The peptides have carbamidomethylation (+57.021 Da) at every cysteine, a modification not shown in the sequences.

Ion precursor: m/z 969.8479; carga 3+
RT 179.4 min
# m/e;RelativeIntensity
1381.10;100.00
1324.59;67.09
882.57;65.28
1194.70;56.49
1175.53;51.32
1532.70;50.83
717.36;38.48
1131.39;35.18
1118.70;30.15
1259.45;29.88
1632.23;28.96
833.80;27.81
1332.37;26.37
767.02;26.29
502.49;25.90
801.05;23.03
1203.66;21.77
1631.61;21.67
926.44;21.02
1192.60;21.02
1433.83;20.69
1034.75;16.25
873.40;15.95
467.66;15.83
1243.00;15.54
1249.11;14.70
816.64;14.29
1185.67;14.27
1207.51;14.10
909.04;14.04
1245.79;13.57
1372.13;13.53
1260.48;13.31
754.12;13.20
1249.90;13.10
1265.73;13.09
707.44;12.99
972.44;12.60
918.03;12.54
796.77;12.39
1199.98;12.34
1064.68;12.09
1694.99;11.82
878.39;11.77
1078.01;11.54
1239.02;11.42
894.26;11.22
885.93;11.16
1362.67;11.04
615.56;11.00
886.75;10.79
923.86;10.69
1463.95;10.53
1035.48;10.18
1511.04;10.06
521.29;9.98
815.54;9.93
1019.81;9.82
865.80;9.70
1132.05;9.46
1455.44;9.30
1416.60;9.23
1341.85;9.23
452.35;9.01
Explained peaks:
* 452.35 = b4
* 502.49 = y4
* 615.56 = b5
* 717.36 = b12(2+)
* 767.02 = b13(2+)
* 815.54 = y7-H2O or a7
* 816.64 = b14(2+)
* 833.80 = y7
* 1118.70 = y10
* 1175.53 = y11
* 1194.70 = b22-H2O(2+)
* 1203.66 = b22(2+)
* 1259.45 = b23-H2O(2+)
* 1324.59 = b24(2+)
* 1362.67 = b11
* 1381.10 = b25(2+)
* 1433.83 = b12
* 1532.70 = b13
Call: LLPQYLDQDLYAVVTGGVEETTELLK
Probability: 90%
Mods: none
Elemental formula: C132H211N29O44
Calculated mass: 2906.5165 Da
Precursor error: +1.9 ppm
Bonds covered: 12 of 25
Protein's organism: Bos taurus

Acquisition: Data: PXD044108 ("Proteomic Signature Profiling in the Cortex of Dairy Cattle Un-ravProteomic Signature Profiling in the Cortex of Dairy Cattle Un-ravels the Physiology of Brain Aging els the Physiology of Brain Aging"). Biological source: Bos taurus. Recorded for this sample: material: brain cortex; health: healthy; treatment: adult (7-12 years). Protein cleavage by trypsin. Data were collected with CID fragmentation on LTQ Orbitrap. Fragment m/z values are accurate only to about 0.5.